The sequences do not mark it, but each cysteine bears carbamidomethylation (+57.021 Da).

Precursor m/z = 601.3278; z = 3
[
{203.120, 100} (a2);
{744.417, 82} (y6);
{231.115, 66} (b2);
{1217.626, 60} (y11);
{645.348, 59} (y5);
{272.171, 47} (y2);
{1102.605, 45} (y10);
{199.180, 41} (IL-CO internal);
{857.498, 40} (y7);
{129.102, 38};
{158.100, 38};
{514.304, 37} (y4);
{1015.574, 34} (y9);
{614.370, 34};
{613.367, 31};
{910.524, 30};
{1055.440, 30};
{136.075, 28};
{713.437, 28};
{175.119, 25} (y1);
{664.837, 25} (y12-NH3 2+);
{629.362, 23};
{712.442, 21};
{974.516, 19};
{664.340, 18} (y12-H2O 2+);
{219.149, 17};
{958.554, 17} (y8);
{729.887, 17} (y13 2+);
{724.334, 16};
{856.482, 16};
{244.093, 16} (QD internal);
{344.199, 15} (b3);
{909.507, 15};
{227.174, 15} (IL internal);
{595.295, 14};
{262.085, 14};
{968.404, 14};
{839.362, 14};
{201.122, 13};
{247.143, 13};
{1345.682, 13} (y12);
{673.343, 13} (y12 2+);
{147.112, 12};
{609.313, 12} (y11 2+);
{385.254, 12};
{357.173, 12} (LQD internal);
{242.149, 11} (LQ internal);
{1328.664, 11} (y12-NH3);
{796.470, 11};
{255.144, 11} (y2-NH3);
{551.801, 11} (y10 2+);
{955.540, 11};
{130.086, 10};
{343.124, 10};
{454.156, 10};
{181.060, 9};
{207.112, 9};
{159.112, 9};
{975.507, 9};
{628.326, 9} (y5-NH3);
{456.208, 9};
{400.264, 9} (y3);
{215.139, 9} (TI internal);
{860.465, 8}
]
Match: MVILQDSGTIVMNKPR [good]
Theoretical neutral mass: 1800.9590 Da
Mass error: +1.4 ppm
Intensity explained: 59%
Cleavages seen: 14 of 15
Measured neutral mass: 1800.962 Da
Order taken from the database: M1-V2

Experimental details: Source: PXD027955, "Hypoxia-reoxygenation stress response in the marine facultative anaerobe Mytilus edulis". Sample origin: Mytilus edulis. Conditions of this sample: material: digestive gland mitochondria; extract: phosphoprotein enrichment; treatment: hypoxia-reoxygenation (10 min anoxia, 15 min reoxygenation). Digest: trypsin. The mass spectrometer was Q Exactive.